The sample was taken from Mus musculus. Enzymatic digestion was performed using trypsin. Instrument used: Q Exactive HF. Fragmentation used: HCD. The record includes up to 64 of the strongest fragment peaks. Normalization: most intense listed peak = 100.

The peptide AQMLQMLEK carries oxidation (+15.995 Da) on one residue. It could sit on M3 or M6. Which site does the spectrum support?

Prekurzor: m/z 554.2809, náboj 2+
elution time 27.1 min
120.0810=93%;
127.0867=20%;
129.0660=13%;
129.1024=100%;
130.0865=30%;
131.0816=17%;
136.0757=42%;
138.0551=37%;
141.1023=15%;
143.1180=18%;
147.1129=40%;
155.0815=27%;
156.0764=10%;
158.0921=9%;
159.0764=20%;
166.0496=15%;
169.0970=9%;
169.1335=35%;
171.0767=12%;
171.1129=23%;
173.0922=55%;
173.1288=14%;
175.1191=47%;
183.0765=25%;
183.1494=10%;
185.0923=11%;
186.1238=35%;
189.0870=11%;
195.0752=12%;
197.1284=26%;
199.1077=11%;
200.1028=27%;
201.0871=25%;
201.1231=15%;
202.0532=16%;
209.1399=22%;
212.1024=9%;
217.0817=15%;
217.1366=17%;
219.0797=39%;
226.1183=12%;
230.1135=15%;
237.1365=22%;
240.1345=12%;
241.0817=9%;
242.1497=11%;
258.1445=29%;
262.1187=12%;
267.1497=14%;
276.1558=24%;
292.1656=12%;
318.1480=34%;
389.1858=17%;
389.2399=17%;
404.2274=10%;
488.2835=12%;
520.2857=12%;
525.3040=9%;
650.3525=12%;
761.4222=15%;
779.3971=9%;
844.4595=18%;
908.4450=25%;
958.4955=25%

M3 is the site: AQM(+15.99)LQMLEK. Ion(s) y4 at 520.2857 and y6 at 761.4222: match for M3, no match for M6.

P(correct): 0.99
Ion assignments:
y1-H2O: 129.10
y1-NH3: 130.09
y1: 147.11
b2-NH3: 183.08
b2: 200.10
y2-H2O: 258.14
y2: 276.16
y3: 389.24
y4: 520.29
y6: 761.42
y7-CH4SO: 844.46